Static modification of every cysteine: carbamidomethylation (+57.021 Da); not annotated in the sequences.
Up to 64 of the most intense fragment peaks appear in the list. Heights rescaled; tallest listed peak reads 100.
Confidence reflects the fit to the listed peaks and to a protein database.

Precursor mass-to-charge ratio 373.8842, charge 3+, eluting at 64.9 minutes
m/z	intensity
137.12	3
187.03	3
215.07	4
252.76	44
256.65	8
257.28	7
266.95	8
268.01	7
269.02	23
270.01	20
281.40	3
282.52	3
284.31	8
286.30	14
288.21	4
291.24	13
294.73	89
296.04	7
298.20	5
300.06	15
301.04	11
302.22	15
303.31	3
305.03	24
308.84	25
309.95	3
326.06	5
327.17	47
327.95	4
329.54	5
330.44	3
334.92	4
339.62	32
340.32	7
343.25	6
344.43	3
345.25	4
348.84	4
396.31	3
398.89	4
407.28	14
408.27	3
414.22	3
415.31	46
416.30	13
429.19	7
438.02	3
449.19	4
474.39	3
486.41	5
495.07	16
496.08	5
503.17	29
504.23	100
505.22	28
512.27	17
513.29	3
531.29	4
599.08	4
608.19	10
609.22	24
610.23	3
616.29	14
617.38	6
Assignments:
| m/z | ion |
|---|---|
| 252.76 | y4(2+) |
| 288.21 | b2 |
| 308.84 | b5(2+) |
| 407.28 | y3 |
| 408.27 | y3 13C |
| 495.07 | y8(2+) |
| 503.17 | b4 |
| 504.23 | y4 |
| 505.22 | y4 13C |
| 616.29 | b5 |
Call: MRTNLPIFK
Probability correct: 95%
Could also be: none found
Formula: C51H86N14O12S; Calculated mass: 1118.6270 Da; Matched intensity: 32%; Backbone bonds with an ion: 5 of 8; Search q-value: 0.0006; Protein match: Sorting nexin-12 (SNX12, Q9UMY4); Position in protein: 54-62; Observed mass: 1118.631 Da

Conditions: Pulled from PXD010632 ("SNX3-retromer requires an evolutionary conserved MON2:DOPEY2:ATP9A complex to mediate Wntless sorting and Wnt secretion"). The origin of the sample is Homo sapiens. Recorded for this sample: strain: RPE-1; material: cell lysate; extract: GFP nanotrap immunoprecipitation; silac channels: GFP (light), GFP-SNX3 (medium), GFP-SNX12 (heavy). Digestion was done with trypsin. The peptide ions were fragmented by CID; the mass spectrometer was LTQ Orbitrap Velos. Low-resolution MS/MS; allow 0.5 m/z on fragment masses.